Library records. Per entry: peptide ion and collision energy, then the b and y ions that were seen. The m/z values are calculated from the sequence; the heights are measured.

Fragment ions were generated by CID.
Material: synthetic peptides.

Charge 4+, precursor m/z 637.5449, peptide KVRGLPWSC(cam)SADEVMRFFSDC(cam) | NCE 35
179.05 : 0.030 "y1"
185.46 : 0.004 "b5^3"
221.15 : 0.006 "b4^2"
228.17 : 0.005 "b2"
279.84 : 0.008 "b7^3"
294.08 : 0.182 "y2"
326.22 : 0.015 "b6^2"
362.20 : 0.007 "b9^3"
381.11 : 0.498 "y3"
384.27 : 0.010 "b3"
391.21 : 0.008 "b10^3"
416.18 : 0.008 "y6^2"
419.26 : 0.028 "b7^2"
441.29 : 0.019 "b4"
453.23 : 0.015 "b12^3"
462.77 : 0.017 "b8^2"
481.70 : 0.041 "y7^2"
496.24 : 0.095 "b13^3"
528.18 : 0.134 "y4"
529.26 : 0.177 "b14^3"
531.23 : 0.028 "y8^2"
542.79 : 0.077 "b9^2"
554.38 : 0.032 "b5"
572.94 : 0.091 "b15^3"
586.31 : 0.083 "b10^2"
595.75 : 0.182 "y9^2"
621.82 : 0.211 "b11^2"
651.43 : 0.013 "b6"
653.27 : 0.020 "y10^2"
674.00 : 1.000 "b17^3"
675.24 : 0.278 "y5"
679.34 : 0.118 "b12^2"
688.78 : 0.010 "y11^2"
732.30 : 0.041 "y12^2"
743.86 : 0.559 "b13^2"
793.39 : 0.333 "b14^2"
807.03 : 0.032 "y20^3"
812.32 : 0.039 "y13^2"
831.35 : 0.096 "y6"
837.51 : 0.030 "b7"
855.83 : 0.025 "y14^2"
858.91 : 0.052 "b15^2"
924.54 : 0.006 "b8"
936.96 : 0.031 "b16^2"
948.87 : 0.011 "y15^2"
962.39 : 0.123 "y7"
997.40 : 0.007 "y16^2"
1010.50 : 0.212 "b17^2"
1061.45 : 0.013 "y8"
1082.45 : 0.002 "y18^2"
1084.03 : 0.004 "b18^2"
1084.57 : 0.008 "b9"
1127.55 : 0.004 "b19^2"
1160.50 : 0.011 "y19^2"
1171.60 : 0.001 "b10"
1190.50 : 0.006 "y9"
1242.64 : 0.001 "b11"

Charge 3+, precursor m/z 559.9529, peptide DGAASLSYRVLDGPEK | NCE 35
173.06 : 0.047 "b2"
187.11 : 0.013 "y3^2"
215.62 : 0.024 "y4^2"
244.09 : 0.169 "b3"
273.13 : 0.008 "y5^2"
276.16 : 0.012 "y2"
315.13 : 0.129 "b4"
373.21 : 0.049 "y3"
379.21 : 0.039 "y7^2"
402.16 : 0.065 "b5"
430.23 : 0.103 "y4"
457.26 : 0.094 "y8^2"
461.22 : 0.066 "b9^2"
510.76 : 0.068 "b10^2"
515.25 : 0.085 "b6"
538.79 : 0.288 "y9^2"
545.26 : 0.170 "y5"
582.31 : 0.294 "y10^2"
602.28 : 0.092 "b7"
624.81 : 0.038 "b12^2"
638.85 : 0.247 "y11^2"
653.33 : 0.025 "b13^2"
658.34 : 0.226 "y6"
682.36 : 0.536 "y12^2"
701.85 : 0.044 "b14^2"
717.88 : 1.000 "y13^2"
753.40 : 0.223 "y14^2"
757.41 : 0.048 "y7"
765.34 : 0.059 "b8"
766.37 : 0.046 "b15^2"
781.91 : 0.049 "y15^2"
913.51 : 0.002 "y8"
921.44 : 0.014 "b9"
1076.57 : 0.003 "y9"

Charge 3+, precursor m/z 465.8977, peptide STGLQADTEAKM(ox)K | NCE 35
147.11 : 0.001 "y1"
189.09 : 0.069 "b2"
211.63 : 0.001 "y3^2"
246.11 : 0.005 "b3"
247.14 : 0.005 "y4^2"
294.15 : 0.002 "y2"
311.67 : 0.001 "y5^2"
359.19 : 0.012 "b4"
362.19 : 0.051 "y6^2"
419.70 : 0.006 "y7^2"
422.24 : 0.002 "y3"
455.22 : 0.036 "y8^2"
487.25 : 0.004 "b5"
493.28 : 0.003 "y4"
519.25 : 0.088 "y9^2"
551.77 : 0.001 "b11^2"
558.29 : 0.001 "b6"
575.79 : 0.043 "y10^2"
604.30 : 1.000 "y11^2"
622.32 : 0.001 "y5"
625.29 : 0.003 "b12^2"
654.83 : 0.036 "y12^2"
673.32 : 0.004 "b7"
723.37 : 0.002 "y6"
774.36 : 0.001 "b8"
838.40 : 0.001 "y7"
903.41 : 0.001 "b9"
909.43 : 0.001 "y8"
974.44 : 0.001 "b10"

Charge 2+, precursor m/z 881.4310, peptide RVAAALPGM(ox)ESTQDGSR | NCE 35
262.15 : 0.010 "y2"
319.17 : 0.807 "y3"
327.21 : 0.029 "b3"
398.25 : 0.023 "b4"
434.20 : 0.046 "y4"
440.19 : 0.001 "y8^2"
469.29 : 0.052 "b5"
506.77 : 0.008 "b10^2"
513.71 : 0.011 "y9^2"
542.22 : 0.010 "y10^2"
550.28 : 0.010 "b11^2"
562.26 : 0.028 "y5"
582.37 : 0.314 "b6"
647.29 : 0.013 "y12^2"
663.31 : 0.050 "y6"
679.42 : 0.031 "b7"
718.33 : 0.029 "y14^2"
722.35 : 0.022 "b14^2"
736.45 : 0.020 "b8"
750.34 : 0.285 "y7"
794.38 : 0.057 "b16^2"
803.38 : 0.160 "y16^2"
883.48 : 0.003 "b9"
1012.52 : 0.201 "b10"
1026.42 : 0.015 "y9"
1083.44 : 0.005 "y10"
1099.56 : 0.075 "b11"
1180.49 : 0.150 "y11"
1200.60 : 0.026 "b12"
1293.57 : 0.036 "y12"
1328.66 : 0.048 "b13"
1364.61 : 0.016 "y13"
1435.65 : 0.020 "y14"
1443.69 : 1.000 "b14"
1500.71 : 0.015 "b15"
1506.69 : 0.014 "y15"
1587.74 : 0.056 "b16"
1605.75 : 0.062 "y16"

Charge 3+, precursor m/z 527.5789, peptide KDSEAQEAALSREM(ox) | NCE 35
166.05 : 0.072 "y1"
166.08 : 0.072 "b3^2"
226.10 : 0.007 "y3^2"
244.13 : 0.014 "b2"
266.12 : 0.001 "b5^2"
269.62 : 0.006 "y4^2"
295.10 : 0.133 "y2"
326.16 : 0.164 "y5^2"
330.15 : 0.005 "b6^2"
361.68 : 0.086 "y6^2"
394.67 : 0.070 "b7^2"
397.20 : 0.065 "y7^2"
430.19 : 0.280 "b8^2"
451.20 : 0.281 "y3"
460.20 : 0.018 "b4"
461.72 : 0.023 "y8^2"
465.71 : 0.435 "b9^2"
531.24 : 0.019 "b5"
538.23 : 0.769 "y4"
561.27 : 0.011 "y10^2"
565.77 : 0.371 "b11^2"
643.82 : 0.883 "b12^2"
651.31 : 0.355 "y5"
659.30 : 0.048 "b6"
669.30 : 0.068 "y12^2"
708.34 : 1.000 "b13^2"
722.35 : 0.239 "y6"
726.82 : 0.055 "y13^2"
788.34 : 0.057 "b7"
793.39 : 0.020 "y7"
859.38 : 0.038 "b8"
922.43 : 0.002 "y8"
930.42 : 0.123 "b9"
1043.50 : 0.003 "b10"

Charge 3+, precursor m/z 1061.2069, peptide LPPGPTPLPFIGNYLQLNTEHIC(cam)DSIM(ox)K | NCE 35
294.15 : 0.002 "y2"
308.20 : 0.010 "b3"
365.22 : 0.025 "b4"
407.23 : 0.017 "y3"
441.71 : 0.005 "y7^2"
462.27 : 0.010 "b5"
494.26 : 0.421 "y4"
510.24 : 0.066 "y8^2"
563.32 : 0.096 "b6"
574.76 : 0.014 "y9^2"
609.29 : 0.040 "y5"
625.28 : 0.019 "y10^2"
660.37 : 0.051 "b7"
682.30 : 0.063 "y11^2"
738.84 : 0.025 "y12^2"
769.32 : 0.222 "y6"
773.46 : 0.285 "b8"
802.87 : 0.045 "y13^2"
870.51 : 0.031 "b9"
882.41 : 0.125 "y7"
1017.58 : 0.852 "b10"
1019.46 : 0.265 "y8"
1026.48 : 0.102 "y17^2"
1083.02 : 0.021 "y18^2"
1130.66 : 0.171 "b11"
1148.51 : 0.146 "y9"
1150.61 : 0.296 "b21^2"
1156.56 : 0.014 "y19^2"
1187.68 : 0.044 "b12"
1205.08 : 0.621 "y20^2"
1207.15 : 0.307 "b22^2"
1249.56 : 0.135 "y10"
1261.62 : 0.032 "y21^2"
1287.16 : 0.029 "b23^2"
1301.73 : 0.186 "b13"
1310.15 : 0.692 "y22^2"
1344.68 : 1.000 "b24^2"
1363.60 : 0.243 "y11"
1437.71 : 0.365 "y25^2"
1464.79 : 0.088 "b14"
1476.68 : 0.257 "y12"
1518.25 : 0.029 "b27^2"
1534.76 : 0.002 "y27^2"
1577.87 : 0.079 "b15"
1604.74 : 0.071 "y13"
1705.93 : 0.070 "b16"
1717.82 : 0.027 "y14"
1819.02 : 0.044 "b17"
1880.89 : 0.014 "y15"
1933.06 : 0.010 "b18"
1994.93 : 0.011 "y16"

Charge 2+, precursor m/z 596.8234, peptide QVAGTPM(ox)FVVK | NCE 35
228.13 : 0.111 "b2"
246.18 : 0.049 "y2"
299.17 : 0.042 "b3"
320.18 : 0.003 "y5^2"
345.25 : 0.019 "y3"
356.19 : 0.008 "b4"
368.71 : 0.033 "y6^2"
419.23 : 0.046 "y7^2"
447.74 : 0.016 "y8^2"
457.24 : 0.053 "b5"
483.26 : 0.181 "y9^2"
492.32 : 0.034 "y4"
532.79 : 0.093 "y10^2"
554.29 : 0.021 "b6"
639.35 : 0.015 "y5"
701.33 : 0.014 "b7"
736.41 : 1.000 "y6"
837.45 : 0.077 "y7"
848.40 : 0.004 "b8"
894.48 : 0.177 "y8"
947.47 : 0.078 "b9"
965.51 : 0.401 "y9"
1046.53 : 0.043 "b10"
1064.58 : 0.151 "y10"

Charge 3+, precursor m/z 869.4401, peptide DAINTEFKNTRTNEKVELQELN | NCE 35
246.14 : 0.013 "y2"
300.16 : 0.081 "b3"
375.19 : 0.379 "y3"
414.20 : 0.040 "b4"
460.23 : 0.027 "b8^2"
503.25 : 0.071 "y4"
515.25 : 0.068 "b5"
517.25 : 0.013 "b9^2"
551.29 : 0.019 "y9^2"
567.77 : 0.015 "b10^2"
608.31 : 0.024 "y10^2"
616.33 : 0.254 "y5"
644.29 : 0.089 "b6"
696.35 : 0.110 "b12^2"
736.89 : 0.167 "y12^2"
745.37 : 0.335 "y6"
753.37 : 0.148 "b13^2"
791.36 : 0.498 "b7"
817.89 : 0.490 "b14^2"
844.43 : 0.247 "y14^2"
844.44 : 0.247 "y7"
881.94 : 0.195 "b15^2"
908.48 : 0.078 "y15^2"
919.45 : 0.040 "b8"
931.47 : 0.651 "b16^2"
972.54 : 0.150 "y8"
982.02 : 0.356 "y16^2"
996.00 : 0.383 "b17^2"
1033.49 : 0.063 "b9"
1046.54 : 0.281 "y17^2"
1052.54 : 0.891 "b18^2"
1097.06 : 0.329 "y18^2"
1101.58 : 0.101 "y9"
1116.57 : 1.000 "b19^2"
1134.54 : 0.025 "b10"
1154.08 : 0.629 "y19^2"
1181.09 : 0.825 "b20^2"
1210.62 : 0.082 "y20^2"
1215.62 : 0.057 "y10"
1237.63 : 0.360 "b21^2"
1290.64 : 0.015 "b11"
1316.67 : 0.022 "y11"
1472.77 : 0.007 "y12"
1573.82 : 0.005 "y13"
1634.78 : 0.018 "b14"
1687.86 : 0.003 "y14"

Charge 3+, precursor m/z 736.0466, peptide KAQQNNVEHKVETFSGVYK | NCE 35
310.18 : 0.177 "y2"
328.20 : 0.030 "b3"
392.21 : 0.011 "b7^2"
401.21 : 0.008 "y7^2"
409.24 : 0.019 "y3"
456.26 : 0.018 "b4"
466.27 : 0.038 "y4"
515.27 : 0.035 "y9^2"
525.26 : 0.198 "b9^2"
553.30 : 0.085 "y5"
570.30 : 0.052 "b5"
579.31 : 0.192 "y10^2"
589.31 : 1.000 "b10^2"
638.84 : 0.502 "b11^2"
647.84 : 0.576 "y11^2"
684.34 : 0.104 "b6"
700.37 : 0.172 "y6"
703.36 : 0.604 "b12^2"
712.36 : 0.112 "y12^2"
753.89 : 0.066 "b13^2"
761.90 : 0.053 "y13^2"
783.41 : 0.103 "b7"
801.41 : 0.278 "y7"
818.92 : 0.106 "y14^2"
827.42 : 0.073 "b14^2"
870.94 : 0.054 "b15^2"
875.94 : 0.159 "y15^2"
899.45 : 0.165 "b16^2"
912.45 : 0.479 "b8"
930.46 : 0.626 "y8"
939.97 : 0.364 "y16^2"
948.98 : 0.673 "b17^2"
1004.00 : 0.082 "y17^2"
1029.53 : 0.949 "y9"
1030.51 : 0.711 "b18^2"
1039.52 : 0.717 "y18^2"
1049.51 : 0.267 "b9"
1157.62 : 0.175 "y10"
1177.61 : 0.013 "b10"
1276.68 : 0.017 "b11"
1294.68 : 0.038 "y11"
1405.72 : 0.006 "b12"
1423.72 : 0.010 "y12"

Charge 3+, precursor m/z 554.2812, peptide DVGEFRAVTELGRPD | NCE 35
194.10 : 0.001 "y3^2"
215.10 : 0.117 "b2"
222.61 : 0.001 "y4^2"
231.10 : 0.123 "y2"
272.12 : 0.018 "b3"
279.16 : 0.019 "y5^2"
343.68 : 0.027 "y6^2"
387.20 : 0.032 "y3"
388.19 : 0.024 "b7^2"
394.20 : 0.180 "y7^2"
401.17 : 0.056 "b4"
437.72 : 0.354 "b8^2"
443.74 : 0.015 "y8^2"
444.22 : 0.868 "y4"
479.25 : 0.057 "y9^2"
488.25 : 0.246 "b9^2"
548.24 : 0.012 "b5"
552.77 : 0.001 "b10^2"
557.30 : 0.023 "y5"
609.31 : 0.667 "b11^2"
630.84 : 0.285 "y11^2"
637.82 : 0.037 "b12^2"
686.35 : 0.119 "y6"
695.36 : 0.068 "y12^2"
704.34 : 0.034 "b6"
715.87 : 0.255 "b13^2"
723.87 : 1.000 "y13^2"
764.40 : 0.078 "b14^2"
773.40 : 0.019 "y14^2"
775.37 : 0.044 "b7"
787.39 : 0.279 "y7"
874.44 : 0.149 "b8"
886.46 : 0.006 "y8"
957.50 : 0.007 "y9"
975.49 : 0.042 "b9"
1104.53 : 0.073 "b10"